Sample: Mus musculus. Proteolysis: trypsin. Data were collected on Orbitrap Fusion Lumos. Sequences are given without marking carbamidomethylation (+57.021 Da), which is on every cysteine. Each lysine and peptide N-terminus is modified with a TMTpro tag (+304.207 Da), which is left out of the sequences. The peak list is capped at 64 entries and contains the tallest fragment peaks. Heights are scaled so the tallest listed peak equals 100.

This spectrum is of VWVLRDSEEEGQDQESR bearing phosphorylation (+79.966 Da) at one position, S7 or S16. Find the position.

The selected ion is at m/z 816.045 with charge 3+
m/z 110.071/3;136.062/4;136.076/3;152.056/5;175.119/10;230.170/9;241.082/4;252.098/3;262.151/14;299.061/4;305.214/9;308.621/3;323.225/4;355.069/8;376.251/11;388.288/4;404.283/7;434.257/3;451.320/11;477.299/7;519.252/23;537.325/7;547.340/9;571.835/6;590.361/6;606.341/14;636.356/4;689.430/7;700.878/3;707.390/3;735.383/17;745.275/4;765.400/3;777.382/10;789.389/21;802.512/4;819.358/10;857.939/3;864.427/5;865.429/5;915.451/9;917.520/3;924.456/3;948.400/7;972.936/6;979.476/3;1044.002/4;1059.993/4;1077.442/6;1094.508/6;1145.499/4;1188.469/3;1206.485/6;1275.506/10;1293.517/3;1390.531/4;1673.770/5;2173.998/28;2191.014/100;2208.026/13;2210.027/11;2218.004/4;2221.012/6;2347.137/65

Checked against y2 at 262.151, y4 at 519.252 and y7 at 819.358: S7 fits, no fit for S16. Site assignment: S7 (VWVLRDS(ph)EEEGQDQESR).

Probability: 99%
Fragment assignments: 175.119 = y1 +R; 262.151 = y2 +S; 519.252 = y4 +QE; 819.358 = y7 +GQD; 948.400 = y8 +E; 1077.442 = y9 +E; 1206.485 = y10 +E; 404.283 = b1 +V; 590.361 = b2 +W; 689.430 = b3 +V; 802.512 = b4 +L; 537.325 = b6++ +RD; 1188.469 = y10-H2O; 1275.506 = y11-H3PO4; 1390.531 = y12-H3PO4; 972.936 = y16-H3PO4++; 571.835 = b7-H3PO4++; 636.356 = b8-H3PO4++; 700.878 = b9-H3PO4++; 765.400 = b10-H3PO4++; 857.939 = b12-H3PO4++; 915.451 = b13-H3PO4++; 979.476 = b14-H3PO4++; 1044.002 = b15-H3PO4++; 305.214 = intact tag